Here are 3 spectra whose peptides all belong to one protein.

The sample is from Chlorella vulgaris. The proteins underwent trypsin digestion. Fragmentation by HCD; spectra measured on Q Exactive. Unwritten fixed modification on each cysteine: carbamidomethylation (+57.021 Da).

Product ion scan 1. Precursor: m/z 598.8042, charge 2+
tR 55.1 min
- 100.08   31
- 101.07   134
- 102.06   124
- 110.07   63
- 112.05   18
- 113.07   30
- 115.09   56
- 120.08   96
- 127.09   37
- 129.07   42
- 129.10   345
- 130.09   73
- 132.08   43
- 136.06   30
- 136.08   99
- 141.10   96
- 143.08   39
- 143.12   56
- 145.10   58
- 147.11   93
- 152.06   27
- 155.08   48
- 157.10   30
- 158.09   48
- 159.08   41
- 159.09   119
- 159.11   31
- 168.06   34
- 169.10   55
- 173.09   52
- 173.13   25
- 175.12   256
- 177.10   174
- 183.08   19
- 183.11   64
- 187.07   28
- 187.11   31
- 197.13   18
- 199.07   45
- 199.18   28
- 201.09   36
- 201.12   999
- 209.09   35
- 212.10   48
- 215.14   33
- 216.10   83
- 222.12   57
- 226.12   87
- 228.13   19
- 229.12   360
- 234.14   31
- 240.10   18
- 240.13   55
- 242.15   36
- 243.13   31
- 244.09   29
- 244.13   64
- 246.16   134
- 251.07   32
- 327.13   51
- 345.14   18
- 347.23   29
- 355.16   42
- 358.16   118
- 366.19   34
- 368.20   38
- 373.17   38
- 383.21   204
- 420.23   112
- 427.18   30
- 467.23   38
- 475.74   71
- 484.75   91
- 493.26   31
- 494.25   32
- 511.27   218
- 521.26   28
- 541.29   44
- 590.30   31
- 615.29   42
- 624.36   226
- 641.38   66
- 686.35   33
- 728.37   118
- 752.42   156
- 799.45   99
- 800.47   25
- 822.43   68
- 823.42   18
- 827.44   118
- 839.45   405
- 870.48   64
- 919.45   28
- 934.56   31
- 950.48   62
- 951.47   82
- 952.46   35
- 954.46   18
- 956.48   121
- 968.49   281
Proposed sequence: DLESQLQHAR [0.99]
Fragment annotation: imm Q = 101.07, imm E = 102.06, imm H = 110.07, y(1)-NH3 = 158.09, y(1) = 175.12, a(2) = 201.12, internal LE-CO = 215.14, internal SQ = 216.10, b(2) = 229.12, internal QL = 242.15, internal LE = 243.13, y(2) = 246.16, internal ESQ-H2O = 327.13, internal ESQ = 345.14, b(3) = 358.16, y(3)-NH3 = 366.19, y(6)-NH3++ = 368.20, y(3) = 383.21, y(7)++ = 420.23, b(4)-H2O = 427.18, y(8)-H2O++ = 475.74, y(8)++ = 484.75, y(4)-H2O = 493.26, y(4)-NH3 = 494.25, y(4) = 511.27, y(9)++ = 541.29, y(5) = 624.36, y(6) = 752.42, y(7)-NH3 = 822.43, y(7) = 839.45, y(8)-H2O = 950.48, y(8) = 968.49

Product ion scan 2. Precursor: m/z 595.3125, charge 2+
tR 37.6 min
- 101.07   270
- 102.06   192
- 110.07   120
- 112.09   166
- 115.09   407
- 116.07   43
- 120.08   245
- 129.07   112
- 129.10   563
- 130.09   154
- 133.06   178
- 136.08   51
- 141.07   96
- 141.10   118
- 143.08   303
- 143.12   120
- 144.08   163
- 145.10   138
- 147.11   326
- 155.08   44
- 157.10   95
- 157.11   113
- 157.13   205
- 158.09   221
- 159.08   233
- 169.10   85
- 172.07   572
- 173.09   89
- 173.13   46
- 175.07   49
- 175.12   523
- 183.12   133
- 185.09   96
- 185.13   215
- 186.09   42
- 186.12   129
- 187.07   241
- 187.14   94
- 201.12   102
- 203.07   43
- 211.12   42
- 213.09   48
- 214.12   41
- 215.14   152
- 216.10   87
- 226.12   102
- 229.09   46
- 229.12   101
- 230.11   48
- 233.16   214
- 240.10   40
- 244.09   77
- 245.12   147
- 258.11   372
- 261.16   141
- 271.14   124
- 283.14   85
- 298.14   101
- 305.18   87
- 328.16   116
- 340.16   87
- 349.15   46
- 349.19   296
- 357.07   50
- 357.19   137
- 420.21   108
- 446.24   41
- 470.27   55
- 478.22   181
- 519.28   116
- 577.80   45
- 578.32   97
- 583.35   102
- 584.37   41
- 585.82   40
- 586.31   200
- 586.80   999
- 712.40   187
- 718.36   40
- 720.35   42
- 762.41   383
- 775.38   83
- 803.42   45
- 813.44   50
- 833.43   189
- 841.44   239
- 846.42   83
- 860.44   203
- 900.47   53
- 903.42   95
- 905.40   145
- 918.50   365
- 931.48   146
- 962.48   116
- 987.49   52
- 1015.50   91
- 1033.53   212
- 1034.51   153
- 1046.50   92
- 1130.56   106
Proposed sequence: RAEIIEESSR [0.99]
Fragment annotation: imm E = 102.06, imm R-NH3 = 112.09, y(1)-H2O = 157.11, y(1)-NH3 = 158.09, y(1) = 175.12, b(2)-NH3 = 211.12, y(2)-NH3 = 245.12, b(3)-NH3 = 340.16, y(3) = 349.19, b(3) = 357.19, b(4) = 470.27, y(4) = 478.22, b(5) = 583.35, parent-H2O++ = 586.31, parent-NH3++ = 586.80, b(6) = 712.40, y(6) = 720.35, a(7) = 813.44, y(7) = 833.43, b(7) = 841.44, y(8) = 962.48, b(9) = 1015.50, y(9) = 1033.53

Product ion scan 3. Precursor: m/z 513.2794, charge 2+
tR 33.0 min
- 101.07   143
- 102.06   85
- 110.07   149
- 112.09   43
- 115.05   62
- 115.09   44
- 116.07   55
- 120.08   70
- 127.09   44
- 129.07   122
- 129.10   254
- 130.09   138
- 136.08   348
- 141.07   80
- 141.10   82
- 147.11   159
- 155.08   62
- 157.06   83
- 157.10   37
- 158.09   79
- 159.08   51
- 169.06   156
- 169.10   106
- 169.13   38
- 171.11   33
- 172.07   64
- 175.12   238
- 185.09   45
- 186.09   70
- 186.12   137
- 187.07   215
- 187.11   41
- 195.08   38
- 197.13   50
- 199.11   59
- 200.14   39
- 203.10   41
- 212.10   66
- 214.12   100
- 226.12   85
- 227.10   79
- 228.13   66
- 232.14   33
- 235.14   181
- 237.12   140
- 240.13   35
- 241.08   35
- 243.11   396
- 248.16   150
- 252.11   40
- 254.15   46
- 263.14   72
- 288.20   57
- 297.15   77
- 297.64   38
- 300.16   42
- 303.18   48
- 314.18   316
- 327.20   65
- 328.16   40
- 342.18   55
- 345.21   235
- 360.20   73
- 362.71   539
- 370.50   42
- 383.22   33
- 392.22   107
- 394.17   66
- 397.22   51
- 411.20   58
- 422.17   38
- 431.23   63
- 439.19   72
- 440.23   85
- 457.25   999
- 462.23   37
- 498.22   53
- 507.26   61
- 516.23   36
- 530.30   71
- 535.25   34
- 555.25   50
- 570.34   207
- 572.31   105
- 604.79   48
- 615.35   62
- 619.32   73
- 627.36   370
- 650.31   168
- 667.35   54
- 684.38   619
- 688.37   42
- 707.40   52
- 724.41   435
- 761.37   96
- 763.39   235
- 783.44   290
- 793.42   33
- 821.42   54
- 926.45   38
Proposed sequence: AGNVNLPGAGR [0.99]
Fragment annotation: a(2) = 101.07, imm R-NH3 = 112.09, b(2) = 129.07, y(1)-NH3 = 158.09, y(1) = 175.12, internal GAG = 186.09, internal PGA = 226.12, y(2) = 232.14, b(3) = 243.11, y(3) = 303.18, a(4) = 314.18, internal VNL = 327.20, internal NVN = 328.16, b(4) = 342.18, y(4) = 360.20, y(8)++ = 392.22, b(5)-NH3 = 439.19, y(5)-NH3 = 440.23, y(5) = 457.25, y(6) = 570.34, y(7)-NH3 = 667.35, y(7) = 684.38, y(8) = 783.44

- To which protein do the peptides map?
  Uncharacterized protein (D9Q98_004762, A0A9D4YXR7).

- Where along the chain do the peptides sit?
  DLESQLQHAR (149-158), RAEIIEESSR (168-177), AGNVNLPGAGR (577-587).

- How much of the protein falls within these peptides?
  Coverage by residue: 31 of 587 (5%).